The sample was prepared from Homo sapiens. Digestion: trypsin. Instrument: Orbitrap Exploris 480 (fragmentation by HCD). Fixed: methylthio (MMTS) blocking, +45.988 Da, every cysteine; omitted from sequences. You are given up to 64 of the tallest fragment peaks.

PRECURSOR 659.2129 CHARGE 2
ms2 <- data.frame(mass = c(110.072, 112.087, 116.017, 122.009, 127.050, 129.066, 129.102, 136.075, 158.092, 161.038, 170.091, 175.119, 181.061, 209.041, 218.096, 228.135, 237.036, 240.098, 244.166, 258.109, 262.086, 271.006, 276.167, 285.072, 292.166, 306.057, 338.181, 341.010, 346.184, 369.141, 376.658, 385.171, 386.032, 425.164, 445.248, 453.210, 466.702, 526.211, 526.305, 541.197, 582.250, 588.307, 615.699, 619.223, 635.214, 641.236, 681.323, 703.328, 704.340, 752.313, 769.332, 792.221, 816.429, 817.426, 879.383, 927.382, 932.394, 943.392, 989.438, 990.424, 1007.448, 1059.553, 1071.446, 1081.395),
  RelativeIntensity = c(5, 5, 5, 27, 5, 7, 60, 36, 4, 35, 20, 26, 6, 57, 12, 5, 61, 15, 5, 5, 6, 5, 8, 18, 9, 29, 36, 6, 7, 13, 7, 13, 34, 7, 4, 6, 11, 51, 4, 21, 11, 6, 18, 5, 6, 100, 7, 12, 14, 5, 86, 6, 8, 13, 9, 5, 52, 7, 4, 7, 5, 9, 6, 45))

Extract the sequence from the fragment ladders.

The precursor, m/z 659.2129 with charge state 2+, has neutral mass 1316.411 Da.

y series, C-terminal end first, starting from the mass of water plus a proton (19.018):
y1 175.119: +156.101 = R
y2 276.167: +101.048 = T
y3 425.164: +148.997 = C(+45.99)
y4 526.211: +101.047 = T
y5 641.236: +115.025 = D
y6 769.332: +128.096 = K
y7 932.394: +163.062 = Y
y8 1081.395: +149.001 = C(+45.99)
Interval from the last y ion to the full peptide (MH+): 236.02 = tentatively C(+45.99) + S, order unknown

From a start of one proton (1.007), the b ions read from the N-terminal end:
b2 237.036: +236.029 = tentatively C(+45.99) + S, order unknown
b3 386.032: +148.996 = C(+45.99)
b(n) 792.221: +406.189 = a gap (residues unknown)

From these steps alone: <236.029>CYKDTCTR.

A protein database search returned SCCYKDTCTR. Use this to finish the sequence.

236.029 = SC[+45.9877] (calculated 236.029)
Peptide mass: 1316.415 Da (calculated).

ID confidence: secure, 99%
Peak annotations: 641.236 (y5); 769.332 (y6); 237.036 (b2); 209.041 (a2); 932.394 (y7); 526.211 (y4); 1081.395 (y8); 136.075 (imm. Y); 386.032 (b3); 175.119 (y1); 541.197 (y8++); 615.699 (y9++); 385.171 (y6++); 466.702 (y7++); 292.166 (int. YK); 276.167 (y2); 425.164 (y3); 376.658 (y6-NH3++); 792.221 (b6); 752.313 (y6-NH3); 112.087 (imm. R-NH3); 158.092 (y1-NH3)
Probably mixed in: NMQDM[+15.9949]VEDYR, 2+, precursor 658.76. Ions: 338.181 (y2); 453.210 (y3); 582.250 (y4); 681.323 (y5); 1071.446 (y8)